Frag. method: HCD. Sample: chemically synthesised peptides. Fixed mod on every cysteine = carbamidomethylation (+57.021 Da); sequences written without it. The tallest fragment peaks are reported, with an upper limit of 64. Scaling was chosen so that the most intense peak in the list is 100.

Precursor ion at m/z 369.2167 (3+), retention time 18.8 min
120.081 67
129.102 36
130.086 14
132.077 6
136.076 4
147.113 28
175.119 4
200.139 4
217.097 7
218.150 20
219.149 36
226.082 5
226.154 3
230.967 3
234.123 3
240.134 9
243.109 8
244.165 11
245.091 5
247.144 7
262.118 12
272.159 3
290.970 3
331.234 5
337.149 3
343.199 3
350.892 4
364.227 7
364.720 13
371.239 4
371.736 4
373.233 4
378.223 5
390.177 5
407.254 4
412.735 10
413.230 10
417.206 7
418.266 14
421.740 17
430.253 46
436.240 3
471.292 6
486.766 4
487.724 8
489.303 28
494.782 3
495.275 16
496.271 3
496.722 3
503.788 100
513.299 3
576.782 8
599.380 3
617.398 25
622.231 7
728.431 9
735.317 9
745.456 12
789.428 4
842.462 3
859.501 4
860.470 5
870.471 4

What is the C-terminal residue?
Lysine, written K.

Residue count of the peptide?
10 amino acid residues.

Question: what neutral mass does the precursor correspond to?
It comes to 1104.628 Da, via (m/z − 1.00728) × 3.

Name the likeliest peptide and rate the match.
VFNQKASLAK, very high

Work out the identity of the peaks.
503.788 y(9)++ | 120.081 imm F | 430.253 y(8)++ | 129.102 y(1)-H2O+ | 219.149 a(2)+ | 489.303 y(5)+ | 147.113 y(1)+ | 617.398 y(6)+ | 218.150 y(2)+ | 421.740 y(8)-NH3++ | 495.275 y(9)-NH3++ | 418.266 y(4)+ | 130.086 y(1)-NH3+ | 364.720 y(7)-NH3++ | 745.456 y(7)+ | 262.118 internal-FN | 728.431 y(7)-NH3+ | 243.109 internal-NQ | 364.227 y(7)-H2O++ | 247.144 b(2)+ | 471.292 y(5)-H2O+ | 390.177 internal-FNQ | 331.234 y(3)+ | 373.233 y(7)++ | 200.139 y(2)-H2O+ | 859.501 y(8)+ | 494.782 y(9)-H2O++ | 436.240 b(8)-NH3++ | 234.123 internal-FN-CO | 272.159 internal-ASL | 343.199 internal-ASLA

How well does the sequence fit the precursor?
By calculation the m/z is 369.2170, which means an error of -0.8 ppm.

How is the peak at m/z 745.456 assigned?
m/z 745.456 is due to y(7)+, that is, the last 7 residues (QKASLAK), charge 1+.

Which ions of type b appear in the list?
b2.